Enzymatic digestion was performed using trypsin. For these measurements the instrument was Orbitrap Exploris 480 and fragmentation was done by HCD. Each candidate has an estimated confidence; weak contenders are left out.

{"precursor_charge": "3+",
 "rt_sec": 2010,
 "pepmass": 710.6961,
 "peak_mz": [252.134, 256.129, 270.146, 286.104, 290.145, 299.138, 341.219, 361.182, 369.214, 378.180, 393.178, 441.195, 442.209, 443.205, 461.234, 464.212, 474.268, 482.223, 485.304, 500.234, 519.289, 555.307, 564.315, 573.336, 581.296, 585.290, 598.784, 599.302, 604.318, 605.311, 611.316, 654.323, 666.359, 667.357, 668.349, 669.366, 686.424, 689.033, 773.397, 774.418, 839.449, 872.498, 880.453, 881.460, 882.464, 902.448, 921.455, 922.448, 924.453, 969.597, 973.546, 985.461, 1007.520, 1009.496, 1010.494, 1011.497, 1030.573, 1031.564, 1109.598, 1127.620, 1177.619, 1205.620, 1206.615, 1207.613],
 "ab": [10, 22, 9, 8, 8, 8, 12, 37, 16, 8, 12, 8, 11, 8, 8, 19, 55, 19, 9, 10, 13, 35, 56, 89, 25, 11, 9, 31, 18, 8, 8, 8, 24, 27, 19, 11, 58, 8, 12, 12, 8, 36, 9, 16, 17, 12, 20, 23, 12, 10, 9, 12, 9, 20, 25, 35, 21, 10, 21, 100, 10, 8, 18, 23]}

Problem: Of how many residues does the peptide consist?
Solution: 20 residues.

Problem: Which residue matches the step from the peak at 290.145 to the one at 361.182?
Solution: The separation is 71.037, consistent with alanine (A) at residue mass 71.037.

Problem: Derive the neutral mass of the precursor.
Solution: Using (m/z − 1.00728) × 3, the mass is 2129.066 Da.

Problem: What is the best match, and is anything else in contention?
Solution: ETPTAVSESTPGTWLVLADR
Estimated probability: 99%
Runners-up: none close

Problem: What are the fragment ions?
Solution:
- internal PTA-18, 252.134
- internal TPG, 256.129
- internal PTA, 270.146
- y2, 290.145
- y3, 361.182
- internal PTAV, 369.214
- internal PGTW, 442.209
- y4, 474.268
- b5-18, 482.223
- b5, 500.234
- y10-18(2+), 555.307
- y10(2+), 564.315
- y5, 573.336
- b6-18, 581.296
- internal PTAVSE, 585.290
- b6, 599.302
- y6, 686.424
- y7, 872.498
- y8, 973.546
- y9, 1030.573
- y10, 1127.620

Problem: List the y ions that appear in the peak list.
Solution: y2, y3, y4, y5, y6, y7, y8, y9 and y10.